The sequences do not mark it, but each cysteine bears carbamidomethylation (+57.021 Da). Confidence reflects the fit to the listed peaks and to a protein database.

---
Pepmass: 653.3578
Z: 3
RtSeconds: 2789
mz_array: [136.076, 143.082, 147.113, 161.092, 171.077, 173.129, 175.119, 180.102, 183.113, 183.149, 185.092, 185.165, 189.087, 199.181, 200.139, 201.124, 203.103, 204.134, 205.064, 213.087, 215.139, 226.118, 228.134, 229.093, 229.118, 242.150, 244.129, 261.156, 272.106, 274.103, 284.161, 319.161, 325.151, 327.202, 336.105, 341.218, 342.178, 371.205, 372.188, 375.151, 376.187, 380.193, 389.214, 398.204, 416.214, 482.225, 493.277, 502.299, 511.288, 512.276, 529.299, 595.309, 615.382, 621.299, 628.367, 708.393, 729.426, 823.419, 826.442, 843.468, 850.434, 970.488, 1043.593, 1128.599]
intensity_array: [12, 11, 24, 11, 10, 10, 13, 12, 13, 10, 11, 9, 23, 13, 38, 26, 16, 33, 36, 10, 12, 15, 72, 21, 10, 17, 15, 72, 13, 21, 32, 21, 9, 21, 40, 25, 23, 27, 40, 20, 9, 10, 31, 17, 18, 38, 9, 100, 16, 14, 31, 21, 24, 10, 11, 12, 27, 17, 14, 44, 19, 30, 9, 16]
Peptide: STINLVTTGDINNILQNK 0.99
Molecular formula: C83H144N24O30
Error: +1.8 ppm
Share of listed intensity explained: 67%
Taxon: Aliivibrio salmonicida
Residues whose order the peaks leave open: S1-T2, I3-N4, G9-I11
Ion assignments: 147.113 = y1 +K | 261.156 = y2 +N | 389.214 = y3 +Q | 502.299 = y4 +L | 615.382 = y5 +I | 843.468 = y7 +NN | 1128.599 = y10 +GDI | 189.087 = b2 +ST | 416.214 = b4 +IN | 529.299 = b5 +L | 628.367 = b6 +V | 244.129 = y2-NH3 | 371.205 = y3-H2O | 372.188 = y3-NH3 | 826.442 = y7-NH3 | 171.077 = b2-H2O | 284.161 = b3-H2O | 398.204 = b4-H2O | 511.288 = b5-H2O | 512.276 = b5-NH3 | 161.092 = a2 | 173.129 = int. VT-CO | 183.113 = int. VT-H2O | 185.092 = int. TT-H2O | 200.139 = int. IN-CO | 201.124 = int. VT | 203.103 = int. TT | 215.139 = int. TI | 228.134 = int. IN | 229.093 = int. NN | 229.118 = int. DI | 242.150 = int. LQ | 274.103 = int. TGD | 327.202 = int. NLV | 341.218 = int. INL | 342.178 = int. INN | 375.151 = int. TTGD
Probable co-eluting peptide: M[Oxidation]GMFDIIYDGK (2+, m/z 653.30): 204.134 = y2 | 205.064 = b2 | 319.161 = y3 | 336.105 = b3 | 482.225 = y4 | 595.309 = y5 | 708.393 = y6 | 823.419 = y7 | 970.488 = y8

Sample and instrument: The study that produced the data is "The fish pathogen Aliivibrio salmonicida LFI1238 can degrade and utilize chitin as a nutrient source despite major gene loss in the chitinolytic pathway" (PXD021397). Taxon: Aliivibrio salmonicida LFI1238. Recorded for this sample: strain: LFI1238; medium: minimal medium with 1% beta-chitin as sole carbon source; time: mid-exponential phase. Cleavage enzyme: trypsin. Data were collected with HCD fragmentation on Q Exactive.